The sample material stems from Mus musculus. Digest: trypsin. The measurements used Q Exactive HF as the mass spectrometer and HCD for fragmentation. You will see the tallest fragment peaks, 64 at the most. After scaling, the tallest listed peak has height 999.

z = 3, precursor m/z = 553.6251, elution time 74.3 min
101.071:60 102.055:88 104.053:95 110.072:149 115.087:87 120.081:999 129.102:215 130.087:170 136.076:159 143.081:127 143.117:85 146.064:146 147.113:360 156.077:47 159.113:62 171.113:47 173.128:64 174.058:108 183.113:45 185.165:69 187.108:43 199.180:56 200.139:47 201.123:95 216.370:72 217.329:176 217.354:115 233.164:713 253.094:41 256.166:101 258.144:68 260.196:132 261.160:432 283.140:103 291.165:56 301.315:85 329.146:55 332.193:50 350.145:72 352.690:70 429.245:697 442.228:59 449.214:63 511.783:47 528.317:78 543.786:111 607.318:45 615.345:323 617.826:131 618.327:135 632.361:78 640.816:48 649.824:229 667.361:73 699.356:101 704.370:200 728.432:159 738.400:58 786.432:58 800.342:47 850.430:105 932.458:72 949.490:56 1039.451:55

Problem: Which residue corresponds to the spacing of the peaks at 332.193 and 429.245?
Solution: Measured gap 97.052 versus residue mass 97.053: a match to proline (P).

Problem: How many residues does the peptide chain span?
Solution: Residues: 17.

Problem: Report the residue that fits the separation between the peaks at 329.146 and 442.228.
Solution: It works out to 113.082, which fits leucine or isoleucine (L/I) (residue mass 113.084).

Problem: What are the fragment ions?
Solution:
imm Q: 101.071
imm E: 102.055
a2: 115.087
y1-H2O: 129.102
y1-NH3: 130.087
b2: 143.081
y1: 147.113
y2-NH3: 258.144
int(PGQ): 283.140
b4: 329.146
y3: 332.193
y4: 429.245
b5: 442.228
y5: 528.317
y6: 615.345
y7: 728.432
b9-H2O: 800.342

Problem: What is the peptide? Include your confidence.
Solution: AAEGISSDSLLSVPGQK (0.99)

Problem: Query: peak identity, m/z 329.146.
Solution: What appears at m/z 329.146 is b4, namely the first 4 residues (AAEG), charge 1+.

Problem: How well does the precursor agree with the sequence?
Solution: A theoretical m/z of 553.6247 puts the error at +0.7 ppm.

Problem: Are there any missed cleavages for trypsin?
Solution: No, none.